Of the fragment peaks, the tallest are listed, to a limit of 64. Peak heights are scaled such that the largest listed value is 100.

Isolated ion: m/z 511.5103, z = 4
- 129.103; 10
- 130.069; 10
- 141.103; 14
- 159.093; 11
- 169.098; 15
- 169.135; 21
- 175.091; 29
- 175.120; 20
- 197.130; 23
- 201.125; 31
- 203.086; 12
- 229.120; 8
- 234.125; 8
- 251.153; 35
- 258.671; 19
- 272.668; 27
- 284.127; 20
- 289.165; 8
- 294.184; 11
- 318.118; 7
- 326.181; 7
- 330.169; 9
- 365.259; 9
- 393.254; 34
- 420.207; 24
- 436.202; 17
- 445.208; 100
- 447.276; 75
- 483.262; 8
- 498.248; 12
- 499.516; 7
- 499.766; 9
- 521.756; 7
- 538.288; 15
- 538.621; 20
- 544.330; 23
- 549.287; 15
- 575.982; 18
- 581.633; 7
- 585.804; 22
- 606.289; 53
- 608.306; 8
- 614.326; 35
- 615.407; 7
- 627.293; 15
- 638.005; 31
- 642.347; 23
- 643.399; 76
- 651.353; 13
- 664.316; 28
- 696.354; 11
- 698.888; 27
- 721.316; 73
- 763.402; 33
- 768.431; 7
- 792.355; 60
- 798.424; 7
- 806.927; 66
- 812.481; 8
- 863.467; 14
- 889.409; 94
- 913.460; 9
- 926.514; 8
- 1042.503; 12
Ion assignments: y14++ = 806.927; y16+++ = 614.326; y17+++ = 638.005; a2 = 175.091; y12++ = 698.888; y7-NH3++ = 420.207; y11++ = 642.347; y10++ = 585.804; y1 = 175.120; y14+++ iso1 = 538.621; y15+++ = 575.982; y14+++ = 538.288; y5 = 627.293; y15++ = 863.467; y4 = 498.248; b2 = 203.086; y9 = 1042.503; y8 = 913.460; int. LSE = 330.169; y9++ = 521.756; b3 = 318.118
Call: MADLSELLKEGTKEAHDR
Estimated probability: 99%
Mods: none | Chemical formula: C85H143N25O31S | Calculated mass: 2042.0103 Da | Precursor mass error: +0.9 ppm | Cleavages seen: 12 of 17 | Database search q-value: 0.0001 | Source protein: Heme oxygenase 2 (HMOX2, P30519) | Location: 30-47 | Protein's organism: Homo sapiens | Order not fixed by the main ion series: S5-E6, G11-K13, A15-D17
Likely also present: LHPVPVPADWMNR (3+, m/z 511.27): b2 = 251.153; y2 = 289.165; b4 = 447.276; b5 = 544.330; y4 = 606.289; b6 = 643.399; y5 = 721.316; y6 = 792.355; y7 = 889.409

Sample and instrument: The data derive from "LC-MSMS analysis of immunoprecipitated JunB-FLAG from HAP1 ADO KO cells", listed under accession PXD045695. Sample: Homo sapiens. The digest was prepared with trypsin. Setup: Orbitrap Eclipse, HCD.